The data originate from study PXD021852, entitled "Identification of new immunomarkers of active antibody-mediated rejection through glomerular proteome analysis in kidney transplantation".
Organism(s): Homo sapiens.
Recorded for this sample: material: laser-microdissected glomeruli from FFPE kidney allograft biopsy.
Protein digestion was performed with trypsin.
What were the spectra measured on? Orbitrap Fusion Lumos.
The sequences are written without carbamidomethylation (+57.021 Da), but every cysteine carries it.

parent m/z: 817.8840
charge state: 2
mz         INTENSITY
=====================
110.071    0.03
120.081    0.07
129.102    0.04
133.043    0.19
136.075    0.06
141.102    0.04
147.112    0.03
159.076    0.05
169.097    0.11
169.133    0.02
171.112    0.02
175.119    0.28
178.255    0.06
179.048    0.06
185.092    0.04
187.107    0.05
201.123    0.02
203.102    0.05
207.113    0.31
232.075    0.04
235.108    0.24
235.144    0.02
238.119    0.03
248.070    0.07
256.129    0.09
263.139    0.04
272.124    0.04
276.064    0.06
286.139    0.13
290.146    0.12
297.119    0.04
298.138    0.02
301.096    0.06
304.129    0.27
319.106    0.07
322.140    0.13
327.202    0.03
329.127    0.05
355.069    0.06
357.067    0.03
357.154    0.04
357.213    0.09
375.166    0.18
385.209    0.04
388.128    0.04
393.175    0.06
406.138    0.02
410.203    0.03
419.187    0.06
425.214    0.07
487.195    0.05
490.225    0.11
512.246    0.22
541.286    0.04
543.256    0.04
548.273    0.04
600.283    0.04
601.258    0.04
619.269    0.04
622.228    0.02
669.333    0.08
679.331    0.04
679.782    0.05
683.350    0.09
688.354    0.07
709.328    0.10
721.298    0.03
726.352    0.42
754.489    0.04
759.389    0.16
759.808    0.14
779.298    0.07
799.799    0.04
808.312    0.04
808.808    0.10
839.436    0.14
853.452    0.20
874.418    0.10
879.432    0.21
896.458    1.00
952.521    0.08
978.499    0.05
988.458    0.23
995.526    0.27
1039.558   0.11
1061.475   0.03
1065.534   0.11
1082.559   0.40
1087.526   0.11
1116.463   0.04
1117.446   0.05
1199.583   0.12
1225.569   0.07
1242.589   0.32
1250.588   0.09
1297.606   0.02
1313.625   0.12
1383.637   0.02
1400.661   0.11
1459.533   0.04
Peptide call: SFSACSVGLGR[Deamidated]SSYR (90%)
Theoretical neutral mass: 1633.7519 Da | Error: +1.0 ppm | Explained intensity: 62% | Cleavages seen: 12 of 14 | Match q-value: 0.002 | Observed mass: 1633.753 Da
Peak identities: 175.12 = y1, 425.21 = y3, 512.25 = y4, 669.33 = y5, 726.35 = y6, 839.44 = y7, 896.46 = y8, 995.53 = y9, 1082.56 = y10, 1242.59 = y11, 1313.63 = y12, 1400.66 = y13, 235.11 = b2, 322.14 = b3, 393.18 = b4, 709.33 = y6-NH3, 879.43 = y8-NH3, 978.50 = y9-NH3, 1065.53 = y10-NH3, 1225.57 = y11-NH3, 1383.64 = y13-NH3, 304.13 = b3-H2O, 375.17 = b4-H2O, 622.23 = b6-H2O, 721.30 = b7-H2O, 207.11 = a2, 159.08 = SA internal, 169.10 = SV-H2O internal, 171.11 = GL internal, 187.11 = SV internal, 232.08 = AC internal, 248.07 = CS internal, 301.10 = SAC-H2O internal, 319.11 = SAC internal, 327.20 = VGLG internal, 357.21 = SVGL internal, 406.14 = SACS internal, 120.08 = immonium F, 133.04 = immonium C(cam), 136.08 = immonium Y